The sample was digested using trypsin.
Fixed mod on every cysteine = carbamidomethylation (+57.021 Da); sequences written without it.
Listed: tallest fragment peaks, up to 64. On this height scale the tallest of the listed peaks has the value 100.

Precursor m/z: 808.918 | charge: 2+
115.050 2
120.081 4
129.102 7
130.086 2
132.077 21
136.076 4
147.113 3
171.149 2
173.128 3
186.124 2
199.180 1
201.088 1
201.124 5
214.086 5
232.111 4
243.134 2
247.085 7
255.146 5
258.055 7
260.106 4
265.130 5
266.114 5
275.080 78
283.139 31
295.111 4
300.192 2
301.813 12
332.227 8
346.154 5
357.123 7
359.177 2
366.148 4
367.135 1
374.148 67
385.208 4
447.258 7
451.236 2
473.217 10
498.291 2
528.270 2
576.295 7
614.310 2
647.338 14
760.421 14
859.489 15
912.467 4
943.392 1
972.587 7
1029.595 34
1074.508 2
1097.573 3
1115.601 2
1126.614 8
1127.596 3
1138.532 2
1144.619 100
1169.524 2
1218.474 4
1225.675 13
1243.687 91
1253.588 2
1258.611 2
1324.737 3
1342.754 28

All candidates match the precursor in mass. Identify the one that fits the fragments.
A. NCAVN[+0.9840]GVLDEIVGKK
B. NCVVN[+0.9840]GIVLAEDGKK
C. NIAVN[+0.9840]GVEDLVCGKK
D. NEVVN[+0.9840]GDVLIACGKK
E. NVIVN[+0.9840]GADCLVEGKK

NCVVN[+0.9840]GIVLAEDGKK, option B.

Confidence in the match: high, 99%
Peak identities:
129.102	y1-18
130.086	y1-17
147.113	y1
186.124	internal-GK
201.088	internal-AE
232.111	internal-CV-28
247.085	a2
258.055	b2-17
260.106	internal-CV
275.080	b2
332.227	y3
346.154	a3
357.123	b3-17
359.177	internal-CVV
374.148	b3
385.208	internal-VN[+0.9840]GI
447.258	y4
473.217	b4
576.295	y5
647.338	y6
760.421	y7
859.489	y8
1029.595	y10
1126.614	y11-18
1127.596	y11-17
1144.619	y11
1225.675	y12-18
1243.687	y12
1324.737	y13-18
1342.754	y13